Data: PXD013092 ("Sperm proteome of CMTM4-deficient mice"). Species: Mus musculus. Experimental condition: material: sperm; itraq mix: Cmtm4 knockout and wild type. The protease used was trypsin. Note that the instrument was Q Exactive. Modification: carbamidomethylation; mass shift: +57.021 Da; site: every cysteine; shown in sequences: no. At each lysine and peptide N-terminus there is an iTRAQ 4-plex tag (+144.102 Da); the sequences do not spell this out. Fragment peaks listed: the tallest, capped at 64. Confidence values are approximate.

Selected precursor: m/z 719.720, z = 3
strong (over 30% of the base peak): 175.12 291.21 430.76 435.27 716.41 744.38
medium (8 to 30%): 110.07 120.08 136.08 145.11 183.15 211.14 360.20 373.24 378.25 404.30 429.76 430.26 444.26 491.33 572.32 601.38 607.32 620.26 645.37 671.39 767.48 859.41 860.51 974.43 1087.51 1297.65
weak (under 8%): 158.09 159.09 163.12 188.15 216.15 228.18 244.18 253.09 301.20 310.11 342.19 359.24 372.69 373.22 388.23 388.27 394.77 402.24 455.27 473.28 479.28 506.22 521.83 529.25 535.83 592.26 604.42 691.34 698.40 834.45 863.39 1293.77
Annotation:
y1 +R 175.12
y3 +FI 435.27
y5 +GD 607.32
y6 +H 744.38
y6²⁺ 372.69
y7 +D 859.41
y8 +D 974.43
y9 +L 1087.51
y11 +PL 1297.65
b1 +A 216.15
b3 +GS 360.20
b4 +L 473.28
b5²⁺ +K 373.24
b6 +D 860.51
b6²⁺ 430.76
b7²⁺ +P 479.28
b8²⁺ +L 535.83
y1-NH3 158.09
b3-H2O 342.19
b4-H2O 455.27
b11-H2O²⁺ 698.40
a1 188.15
internal-PL-CO 183.15
internal-PL 211.14
internal-DH 253.09
internal-DHG 310.11
internal-KD 388.23
internal-PLLDDH 691.34
imm. H 110.07
imm. F 120.08
cleaved tag 145.11
Candidate: AGSLKDPLLDDHGDFIR
Confidence: secure, 99%
Modified residues: only the fixed ones | Chemical formula: C90[13C]6H153N25[15N]2O29 | Monoisotopic mass: 2156.1470 Da | Explained intensity: 61% | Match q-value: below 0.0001 | From protein: Unconventional myosin-VI (Myo6, Q64331) | Measured neutral mass: 2156.138 Da